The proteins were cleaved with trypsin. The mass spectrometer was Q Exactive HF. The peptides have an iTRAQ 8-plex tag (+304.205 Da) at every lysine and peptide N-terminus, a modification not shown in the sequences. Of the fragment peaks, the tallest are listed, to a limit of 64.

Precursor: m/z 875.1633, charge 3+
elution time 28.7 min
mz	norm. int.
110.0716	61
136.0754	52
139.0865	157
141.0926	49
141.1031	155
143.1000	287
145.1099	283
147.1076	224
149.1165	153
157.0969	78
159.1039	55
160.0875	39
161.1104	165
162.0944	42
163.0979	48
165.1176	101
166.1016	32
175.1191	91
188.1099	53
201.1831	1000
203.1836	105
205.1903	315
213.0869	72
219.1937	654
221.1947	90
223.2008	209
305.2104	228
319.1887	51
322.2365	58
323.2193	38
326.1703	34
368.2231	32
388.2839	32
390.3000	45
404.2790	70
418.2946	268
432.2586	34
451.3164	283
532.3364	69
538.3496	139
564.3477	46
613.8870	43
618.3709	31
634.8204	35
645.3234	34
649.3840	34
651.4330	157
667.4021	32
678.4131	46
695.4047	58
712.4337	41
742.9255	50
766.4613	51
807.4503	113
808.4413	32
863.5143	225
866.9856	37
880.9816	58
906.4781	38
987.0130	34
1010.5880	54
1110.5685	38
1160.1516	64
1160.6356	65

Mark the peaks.
imm(Y) (136.0754) | tag ion (305.2104) | internal PDL (326.1703) | a1 (390.3000) | b1 (418.2946) | y5^2+ (432.2586) | y1 (451.3164) | b2 (532.3364) | y2 (538.3496) | b4^2+ (564.3477) | b5^2+ (613.8870) | y3 (651.4330) | a3 (667.4021) | b6^2+ (678.4131) | b3 (695.4047) | b7^2+ (742.9255) | y4 (766.4613) | b8^2+ (807.4503) | y5 (863.5143) | b9^2+ (880.9816) | b11^2+ (987.0130) | y6 (1010.5880)

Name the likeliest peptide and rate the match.
LNYKVEEEFPDLSK, almost certain

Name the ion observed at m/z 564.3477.
The peak at m/z 564.3477 is b4^2+: the first 4 residues (LNYK), charge 2+.

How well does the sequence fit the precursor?
The computed m/z is 875.1630; the error is therefore +0.3 ppm.